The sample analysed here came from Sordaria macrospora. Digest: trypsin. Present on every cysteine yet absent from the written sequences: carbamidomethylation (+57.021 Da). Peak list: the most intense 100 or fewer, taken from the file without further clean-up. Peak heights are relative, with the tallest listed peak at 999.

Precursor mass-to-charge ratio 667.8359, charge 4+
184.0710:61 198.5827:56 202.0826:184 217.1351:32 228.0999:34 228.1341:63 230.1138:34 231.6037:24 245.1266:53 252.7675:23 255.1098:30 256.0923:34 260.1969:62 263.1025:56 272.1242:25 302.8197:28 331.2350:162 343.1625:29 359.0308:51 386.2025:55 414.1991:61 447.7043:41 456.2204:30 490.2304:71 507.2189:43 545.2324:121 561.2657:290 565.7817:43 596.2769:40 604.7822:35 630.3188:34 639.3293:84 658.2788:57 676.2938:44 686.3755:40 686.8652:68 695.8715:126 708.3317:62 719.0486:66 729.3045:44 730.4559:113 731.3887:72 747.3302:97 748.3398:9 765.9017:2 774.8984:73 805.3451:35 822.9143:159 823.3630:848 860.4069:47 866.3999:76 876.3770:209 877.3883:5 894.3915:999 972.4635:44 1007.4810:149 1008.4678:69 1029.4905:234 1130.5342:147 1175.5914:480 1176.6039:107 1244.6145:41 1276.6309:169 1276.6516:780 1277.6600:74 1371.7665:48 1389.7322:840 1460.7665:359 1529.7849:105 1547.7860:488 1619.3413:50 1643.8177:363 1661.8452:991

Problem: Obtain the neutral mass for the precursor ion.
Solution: With 1.00728 as the proton mass, (m/z − 1.00728) × 4 = 2667.314 Da.

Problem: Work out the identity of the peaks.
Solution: y2 260.20, y3 331.24, y6 730.46, y11 1175.59, y12 1276.65, y13 1389.73, y14 1460.77, y15 1547.79, y16 1661.85, b2 245.13, b5 490.23, b6 561.27, b7 708.33, b8 823.36, b9 894.39, b10 1007.48, y12-NH3(2+) 630.32, y13-H2O(2+) 686.38, y13-NH3(2+) 686.87, y15-H2O 1529.78, y15-NH3(2+) 765.90, y16-H2O 1643.82, y16-NH3(2+) 822.91, b8-H2O 805.35, b9-H2O 876.38, a2 217.14, a9 866.40, int(NS-H2O) 184.07, int(NS) 202.08, int(IN) 228.13, int(SAA) 230.11, int(FD) 263.10, int(PSS) 272.12, int(PSSA) 343.16, int(AINS) 386.20, int(DAIN) 414.20, b9-H2O 13C 877.39, y11 13C 1176.60, y12 13C 1277.66

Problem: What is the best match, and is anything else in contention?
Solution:
- FPSSAAFDAINSALTGSDADRKDAIK: 95%

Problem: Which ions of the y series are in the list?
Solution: y2, y3, y6, y11, y12, y13, y14, y15 and y16.

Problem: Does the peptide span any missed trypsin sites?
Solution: Cleavage was missed after R21 and K22, for a total of 2.

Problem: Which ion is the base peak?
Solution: That's b9 at m/z 894.3915, in other words the first 9 residues (FPSSAAFDA), charge 1+.

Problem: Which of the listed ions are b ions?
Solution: b2, b5, b6, b7, b8, b9 and b10.